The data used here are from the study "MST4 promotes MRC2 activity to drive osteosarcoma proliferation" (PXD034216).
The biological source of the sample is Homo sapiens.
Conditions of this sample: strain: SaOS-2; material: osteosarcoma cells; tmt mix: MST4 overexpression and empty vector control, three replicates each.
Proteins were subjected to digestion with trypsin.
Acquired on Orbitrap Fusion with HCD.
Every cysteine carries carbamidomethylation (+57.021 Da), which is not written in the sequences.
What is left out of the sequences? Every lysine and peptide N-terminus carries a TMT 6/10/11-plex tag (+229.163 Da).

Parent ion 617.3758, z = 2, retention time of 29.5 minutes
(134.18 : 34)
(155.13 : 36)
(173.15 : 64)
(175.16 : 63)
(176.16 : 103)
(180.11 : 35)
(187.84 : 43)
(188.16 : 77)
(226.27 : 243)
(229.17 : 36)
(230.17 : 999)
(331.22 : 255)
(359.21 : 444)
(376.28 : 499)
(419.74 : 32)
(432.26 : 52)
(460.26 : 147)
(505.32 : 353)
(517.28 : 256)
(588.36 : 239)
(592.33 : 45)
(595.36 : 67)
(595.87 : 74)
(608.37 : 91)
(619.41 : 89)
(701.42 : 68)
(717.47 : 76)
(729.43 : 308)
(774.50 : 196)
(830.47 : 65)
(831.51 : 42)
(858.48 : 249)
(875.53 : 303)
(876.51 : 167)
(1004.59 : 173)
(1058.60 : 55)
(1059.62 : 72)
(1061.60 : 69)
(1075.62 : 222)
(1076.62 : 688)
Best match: ETGVIEK
Assignment confidence: 0.95
PTMs: only the fixed ones
Formula: C49[13C]8H98N10[15N]2O17
Calculated monoisotopic mass: 1232.7382 Da
Error: -0.9 ppm
Share of listed intensity explained: 59%
Backbone bonds with an ion: 5 of 6
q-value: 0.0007
Species: Homo sapiens
Neutral mass: 1232.737 Da
Matched peaks: 230.17 (cleaved tag), 331.22 (a1), 359.21 (b1), 376.28 (y1), 432.26 (a2), 460.26 (b2), 505.32 (y2), 517.28 (b3), 608.37 (precursor-H2O 2+), 717.47 (y4), 729.43 (b5), 774.50 (y5), 858.48 (b6), 875.53 (y6)